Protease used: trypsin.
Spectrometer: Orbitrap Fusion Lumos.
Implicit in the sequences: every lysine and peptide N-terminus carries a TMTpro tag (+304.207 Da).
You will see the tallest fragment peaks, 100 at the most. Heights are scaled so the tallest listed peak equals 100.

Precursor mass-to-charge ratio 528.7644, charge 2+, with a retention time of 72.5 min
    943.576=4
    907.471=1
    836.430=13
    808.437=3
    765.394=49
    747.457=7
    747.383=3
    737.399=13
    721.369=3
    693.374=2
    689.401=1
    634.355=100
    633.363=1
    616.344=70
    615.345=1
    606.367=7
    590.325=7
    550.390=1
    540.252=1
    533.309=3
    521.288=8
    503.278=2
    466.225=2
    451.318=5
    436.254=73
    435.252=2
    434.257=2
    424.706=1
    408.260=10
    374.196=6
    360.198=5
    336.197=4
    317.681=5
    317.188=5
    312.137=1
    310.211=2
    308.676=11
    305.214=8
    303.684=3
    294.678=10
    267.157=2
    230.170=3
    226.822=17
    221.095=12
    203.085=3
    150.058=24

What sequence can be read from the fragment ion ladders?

Precursor record: m/z 528.7644 | charge 2+ | neutral mass 1055.514 Da.

b ions, from the N-terminus, starting at a proton (1.007):
b1 436.254: +435.247 = M with the terminal +304.21
b2 533.309: +97.055 = P
b3 634.355: +101.046 = T
b4 765.394: +131.039 = M
b5 836.430: +71.036 = A
b6 907.471: +71.041 = A
Beyond the last b ion, up to the whole peptide (MH+, less water): 131.04 = M

Record: peptide MPTMAAM, matched; mass 1055.514 Da, calculated.

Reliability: 0.99
Peak labels: 634.355: b3+, 436.254: b1+, 616.344: b3-H2O+, 765.394: b4+, 150.058: y1+, 737.399: a4+, 836.430: b5+, 221.095: y2+, 408.260: a1+, 305.214: intact tag, 747.383: b4-H2O+, 808.437: a5+, 203.085: y2-H2O+, 533.309: b2+, 907.471: b6+